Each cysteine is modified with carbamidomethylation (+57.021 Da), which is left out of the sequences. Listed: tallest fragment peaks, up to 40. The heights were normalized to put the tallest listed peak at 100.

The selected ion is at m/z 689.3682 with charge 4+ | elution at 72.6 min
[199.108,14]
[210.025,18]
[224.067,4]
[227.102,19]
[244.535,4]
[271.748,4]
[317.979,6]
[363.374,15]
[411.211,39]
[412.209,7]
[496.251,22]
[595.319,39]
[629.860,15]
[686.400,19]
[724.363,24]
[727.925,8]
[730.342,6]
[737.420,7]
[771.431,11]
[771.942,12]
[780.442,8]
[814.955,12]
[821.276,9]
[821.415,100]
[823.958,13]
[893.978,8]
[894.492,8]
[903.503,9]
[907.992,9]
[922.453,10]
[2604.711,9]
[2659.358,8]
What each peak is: 496.251 -> y4; 595.319 -> y5; 724.363 -> y6; 821.415 -> y7; 411.211 -> y7^2; 922.453 -> y8; 903.503 -> b8; 629.860 -> b11^2; 686.400 -> b12^2; 780.442 -> b14^2; 823.958 -> b15^2; 727.925 -> b13-H2O^2; 771.431 -> b14-H2O^2; 814.955 -> b15-H2O^2; 907.992 -> b16-H2O^2; 199.108 -> internal-TP; 227.102 -> internal-PE
First choice: KGDVIAYRLIELTSSWTPEVSSFR
Match probability: 90%
Other candidates: nothing close
Modified residues: none
Elemental formula: C125H196N32O38
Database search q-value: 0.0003
From protein: Coilin (COIL, Q8RWK8)
Residues: 422-445
Organism: Arabidopsis thaliana
Observed mass: 2753.444 Da

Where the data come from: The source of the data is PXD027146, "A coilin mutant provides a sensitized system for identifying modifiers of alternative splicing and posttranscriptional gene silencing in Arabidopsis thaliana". Sample species: Arabidopsis thaliana. Conditions of this sample: strain: Col-0; material: seedlings; time: 2 weeks old. The protease here was trypsin. The measurements used Q Exactive as the mass spectrometer and HCD for fragmentation.